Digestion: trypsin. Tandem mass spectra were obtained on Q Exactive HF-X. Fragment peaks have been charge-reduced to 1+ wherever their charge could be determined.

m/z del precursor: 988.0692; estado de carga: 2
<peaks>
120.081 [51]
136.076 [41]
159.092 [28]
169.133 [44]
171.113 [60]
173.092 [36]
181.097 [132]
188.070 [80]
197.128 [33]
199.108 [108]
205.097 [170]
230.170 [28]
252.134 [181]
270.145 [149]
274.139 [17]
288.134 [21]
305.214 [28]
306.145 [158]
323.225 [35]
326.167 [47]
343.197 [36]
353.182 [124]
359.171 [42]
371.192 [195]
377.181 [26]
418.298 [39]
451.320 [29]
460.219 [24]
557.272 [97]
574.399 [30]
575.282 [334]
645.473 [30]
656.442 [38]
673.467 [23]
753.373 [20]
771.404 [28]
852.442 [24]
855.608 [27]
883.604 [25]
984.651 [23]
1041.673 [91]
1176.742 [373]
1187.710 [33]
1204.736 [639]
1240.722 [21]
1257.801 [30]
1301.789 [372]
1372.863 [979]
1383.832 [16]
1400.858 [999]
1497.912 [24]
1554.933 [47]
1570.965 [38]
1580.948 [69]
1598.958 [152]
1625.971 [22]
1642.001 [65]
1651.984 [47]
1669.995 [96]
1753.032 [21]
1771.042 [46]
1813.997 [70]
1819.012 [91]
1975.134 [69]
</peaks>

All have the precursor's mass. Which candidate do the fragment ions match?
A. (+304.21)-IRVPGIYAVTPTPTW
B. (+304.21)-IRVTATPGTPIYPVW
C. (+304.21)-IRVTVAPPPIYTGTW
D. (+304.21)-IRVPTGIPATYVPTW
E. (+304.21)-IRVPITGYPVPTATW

(E)

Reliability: 99%
Ions assigned:
- immonium Y, 136.076
- immonium W, 159.092
- internal VP-CO, 169.133
- internal PT-CO, 171.113
- internal TA, 173.092
- internal PT-H2O, 181.097
- internal VP, 197.128
- internal PT, 199.108
- y1, 205.097
- internal PTA-H2O, 252.134
- internal PTA, 270.145
- internal TAT, 274.139
- y2-H2O, 288.134
- tag ion, 305.214
- y2, 306.145
- y3-H2O, 359.171
- internal PTAT, 371.192
- y3, 377.181
- b1, 418.298
- y4-H2O, 460.219
- y5-H2O, 557.272
- b2, 574.399
- y5, 575.282
- a3, 645.473
- b3-NH3, 656.442
- b3, 673.467
- y7, 771.404
- a5, 855.608
- b5, 883.604
- b6, 984.651
- b7, 1041.673
- a8, 1176.742
- b8-NH3, 1187.710
- b8, 1204.736
- b9, 1301.789
- a10, 1372.863
- b10-NH3, 1383.832
- b10, 1400.858
- b11, 1497.912
- a12, 1570.965
- b12-H2O, 1580.948
- b12, 1598.958
- a13, 1642.001
- b13-H2O, 1651.984
- b13, 1669.995
- b14-H2O, 1753.032
- b14, 1771.042
- precursor, 1975.134